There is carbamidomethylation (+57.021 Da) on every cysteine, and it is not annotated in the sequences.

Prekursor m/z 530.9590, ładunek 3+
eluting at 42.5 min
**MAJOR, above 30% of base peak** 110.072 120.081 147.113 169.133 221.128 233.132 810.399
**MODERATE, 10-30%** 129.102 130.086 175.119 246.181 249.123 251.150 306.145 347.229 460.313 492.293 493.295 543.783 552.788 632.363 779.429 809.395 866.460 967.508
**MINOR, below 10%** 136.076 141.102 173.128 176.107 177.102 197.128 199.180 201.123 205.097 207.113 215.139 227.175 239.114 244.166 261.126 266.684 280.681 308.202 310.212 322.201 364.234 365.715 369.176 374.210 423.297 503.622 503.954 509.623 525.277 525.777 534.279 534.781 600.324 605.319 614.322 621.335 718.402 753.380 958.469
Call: M(+15.99)IILHTSFGDITVK
How sure: 0.99
Other contenders: none
PTMs: oxidation on M1
Formula: C72H119N17O21S
Calculated monoisotopic mass: 1589.8487 Da
Error: +4.1 ppm
Matched intensity: 54%
Bonds covered: 11 of 13
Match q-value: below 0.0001
Protein: Peptidyl-prolyl cis-trans isomerase (ppiB, B6EH42)
Residues: 1-14
Neutral mass: 1589.855 Da
Peak assignments:
immonium H 110.07
immonium F 120.08
y1-H2O 129.10
y1-NH3 130.09
y1 147.11
internal TV-CO 173.13
internal FG-CO 177.10
b2-CH4SO 197.13
internal II-CO 199.18
internal TV 201.12
internal FG 205.10
internal IT 215.14
internal II 227.18
a2 233.13
internal HT 239.11
y2 246.18
internal LH 251.15
b2 261.13
b3-CH4SO 310.21
y3 347.23
internal ILH 364.23
b3 374.21
b4-CH4SO 423.30
y4 460.31
parent-CH4SO^3+ 509.62
parent-NH3^3+ 525.28
y10-H2O^2+ 543.78
y10^2+ 552.79
y11-H2O^2+ 600.32
y6 632.36
y7 779.43
y8 866.46
y9 967.51

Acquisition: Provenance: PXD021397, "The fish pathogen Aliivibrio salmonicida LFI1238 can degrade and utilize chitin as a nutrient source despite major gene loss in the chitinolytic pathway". Origin (species): Aliivibrio salmonicida LFI1238. Digestion: trypsin. For these measurements the instrument was Q Exactive and fragmentation was done by HCD.